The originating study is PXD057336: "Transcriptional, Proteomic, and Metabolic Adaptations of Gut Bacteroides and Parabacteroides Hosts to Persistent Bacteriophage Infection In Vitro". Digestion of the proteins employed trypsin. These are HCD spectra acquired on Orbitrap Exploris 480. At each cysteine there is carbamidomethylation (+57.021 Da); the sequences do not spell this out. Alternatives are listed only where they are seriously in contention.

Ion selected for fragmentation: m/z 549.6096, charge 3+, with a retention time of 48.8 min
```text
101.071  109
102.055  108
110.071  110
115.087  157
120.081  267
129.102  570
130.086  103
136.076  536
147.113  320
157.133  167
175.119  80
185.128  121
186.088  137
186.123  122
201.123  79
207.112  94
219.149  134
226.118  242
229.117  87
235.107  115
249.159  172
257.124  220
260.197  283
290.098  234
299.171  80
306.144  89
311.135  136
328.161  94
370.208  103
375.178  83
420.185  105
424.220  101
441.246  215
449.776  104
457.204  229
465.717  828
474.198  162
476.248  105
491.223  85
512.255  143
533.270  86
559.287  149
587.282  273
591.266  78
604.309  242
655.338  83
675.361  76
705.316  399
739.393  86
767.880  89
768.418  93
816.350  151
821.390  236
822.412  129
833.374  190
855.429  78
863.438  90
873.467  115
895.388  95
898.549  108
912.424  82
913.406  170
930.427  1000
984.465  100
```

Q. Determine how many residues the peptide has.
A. It contains 15 residues.

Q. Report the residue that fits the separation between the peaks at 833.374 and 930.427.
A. Subtraction gives 97.053, which matches the residue mass of proline (P) (97.053).

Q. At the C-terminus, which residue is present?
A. Residue: lysine (K).

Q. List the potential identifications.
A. LANAAYIPQNDNTNK [very high, 99%]

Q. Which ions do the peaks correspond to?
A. y1 (147.113), y4 (476.248), y6 (705.316), y7 (833.374), y8 (930.427), y8++ (465.717), b2 (185.128), b3 (299.171), b4 (370.208), b5 (441.246), b6 (604.309), y1-H2O (129.102), y1-NH3 (130.086), y7-NH3 (816.350), y8-H2O (912.424), y8-NH3 (913.406), y8-NH3++ (457.204), b5-NH3 (424.220), b6-NH3 (587.282), a2 (157.133), int(AN) (186.088), int(AY-CO) (207.112), int(PQ) (226.118), int(AY) (235.107), int(ANA) (257.124), int(AAY) (306.144), int(ANAA) (328.161), int(NAAY) (420.185), imm. Q (101.071), imm. Y (136.076)

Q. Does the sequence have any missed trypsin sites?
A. Zero.

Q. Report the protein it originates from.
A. Cell surface protein (BILFYP9_03248, A0A6N2WDJ3, Bacteroides intestinalis), residues 454 to 468; the same sequence is also encoded elsewhere (other genes: 6).

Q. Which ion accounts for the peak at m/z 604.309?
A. It is b6 at m/z 604.309: the first 6 residues (LANAAY), charge 1+.

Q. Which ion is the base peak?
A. The identity of the m/z 930.427 peak is y8: the last 8 residues (PQNDNTNK), charge 1+.